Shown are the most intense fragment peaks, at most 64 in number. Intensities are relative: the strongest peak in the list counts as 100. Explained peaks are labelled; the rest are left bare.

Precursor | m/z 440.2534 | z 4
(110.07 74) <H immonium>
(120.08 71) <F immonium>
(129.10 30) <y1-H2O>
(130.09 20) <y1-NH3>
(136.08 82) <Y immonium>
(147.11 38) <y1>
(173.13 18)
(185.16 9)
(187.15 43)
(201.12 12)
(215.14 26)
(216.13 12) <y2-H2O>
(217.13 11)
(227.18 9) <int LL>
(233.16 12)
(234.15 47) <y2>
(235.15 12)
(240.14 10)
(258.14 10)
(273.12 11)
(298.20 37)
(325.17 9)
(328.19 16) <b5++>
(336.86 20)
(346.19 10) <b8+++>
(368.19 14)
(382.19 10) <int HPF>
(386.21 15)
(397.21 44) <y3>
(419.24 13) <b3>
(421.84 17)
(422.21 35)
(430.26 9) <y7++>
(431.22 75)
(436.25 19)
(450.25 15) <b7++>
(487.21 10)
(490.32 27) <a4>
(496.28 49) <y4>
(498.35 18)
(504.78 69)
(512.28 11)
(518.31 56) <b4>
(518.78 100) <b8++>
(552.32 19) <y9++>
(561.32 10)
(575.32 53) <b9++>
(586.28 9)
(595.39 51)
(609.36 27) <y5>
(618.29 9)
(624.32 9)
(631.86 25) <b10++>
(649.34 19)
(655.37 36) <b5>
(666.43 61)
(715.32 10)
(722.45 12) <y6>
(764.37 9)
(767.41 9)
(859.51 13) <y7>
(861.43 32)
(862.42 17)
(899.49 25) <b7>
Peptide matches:
* RVYVHPFHLLVYSK: very strong, 99%
Monoisotopic mass: 1756.9777 Da | Cleavages seen: 10 of 13 | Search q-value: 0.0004 | Precursor neutral mass: 1756.984 Da | Cleavage: one end was not made by the enzyme | Stretches of unproven order: R1-Y3, P6-F7

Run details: Enzymatic digestion was performed using trypsin. Instrument = Orbitrap Fusion Lumos; fragmentation = HCD.